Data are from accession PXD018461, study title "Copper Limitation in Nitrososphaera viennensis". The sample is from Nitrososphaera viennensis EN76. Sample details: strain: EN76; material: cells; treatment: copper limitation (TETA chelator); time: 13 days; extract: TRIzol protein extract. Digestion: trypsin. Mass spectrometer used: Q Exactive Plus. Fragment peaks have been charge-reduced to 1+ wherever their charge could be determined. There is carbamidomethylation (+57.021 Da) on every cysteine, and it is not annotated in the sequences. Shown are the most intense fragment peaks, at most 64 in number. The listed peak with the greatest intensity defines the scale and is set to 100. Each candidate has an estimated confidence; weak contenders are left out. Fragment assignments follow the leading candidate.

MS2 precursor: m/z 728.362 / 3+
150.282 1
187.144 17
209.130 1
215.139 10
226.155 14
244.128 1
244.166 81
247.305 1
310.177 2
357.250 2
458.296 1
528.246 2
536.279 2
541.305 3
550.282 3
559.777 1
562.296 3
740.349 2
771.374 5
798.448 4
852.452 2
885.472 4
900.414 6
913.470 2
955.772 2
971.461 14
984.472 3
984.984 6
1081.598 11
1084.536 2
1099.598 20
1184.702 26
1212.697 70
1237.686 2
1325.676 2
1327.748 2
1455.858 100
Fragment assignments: 310.177 y2 +YK | 528.246 y4 +MS | 771.374 y7 +SGV | 900.414 y8 +E | 971.461 y9 +A | 1084.536 y10 +L | 984.472 y19^2 | 550.282 b11^2
Match: SKDADRVAQGALAESGVMSYK
P(correct): 0.90
PTMs: none
Elemental formula: C91H151N27O33S
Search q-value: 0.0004
Organism: Nitrososphaera viennensis
Precursor neutral mass: 2182.064 Da
Stretches of unproven order: S1-K2, D3-A11, S15-V17, M18-S19, Y20-K21